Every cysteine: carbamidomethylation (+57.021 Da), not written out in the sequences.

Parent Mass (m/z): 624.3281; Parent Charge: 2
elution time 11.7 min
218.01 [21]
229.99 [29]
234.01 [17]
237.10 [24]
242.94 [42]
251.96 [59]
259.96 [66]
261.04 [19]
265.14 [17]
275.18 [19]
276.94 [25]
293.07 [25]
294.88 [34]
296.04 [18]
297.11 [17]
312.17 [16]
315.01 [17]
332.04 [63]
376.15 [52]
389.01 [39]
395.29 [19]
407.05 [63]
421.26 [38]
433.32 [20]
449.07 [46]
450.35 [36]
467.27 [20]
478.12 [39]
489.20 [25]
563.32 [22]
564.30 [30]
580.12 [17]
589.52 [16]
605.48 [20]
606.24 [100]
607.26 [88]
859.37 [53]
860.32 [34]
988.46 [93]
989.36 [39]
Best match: MQENQQITKK
Posterior probability: 0.99
Molecular formula: C51H90N16O18S
Monoisotopic mass: 1246.6340 Da
Precursor error: +6.1 ppm
Species: Escherichia coli
Observed mass: 1246.642 Da
Matched peaks: 242.94 (b2-NH3+), 259.96 (b2+), 275.18 (y2+), 376.15 (y3+), 389.01 (b3+), 489.20 (y4+), 859.37 (y7+), 860.32 (y7+ isotope), 988.46 (y8+), 989.36 (y8+ isotope)

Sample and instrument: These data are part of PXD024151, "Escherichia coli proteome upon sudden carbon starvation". Organism: Escherichia coli. Sample details: material: cells. Digestion of the proteins employed trypsin. The peptide ions were fragmented by CID; the mass spectrometer was LTQ Orbitrap Elite. Low-resolution MS/MS; allow 0.5 m/z on fragment masses.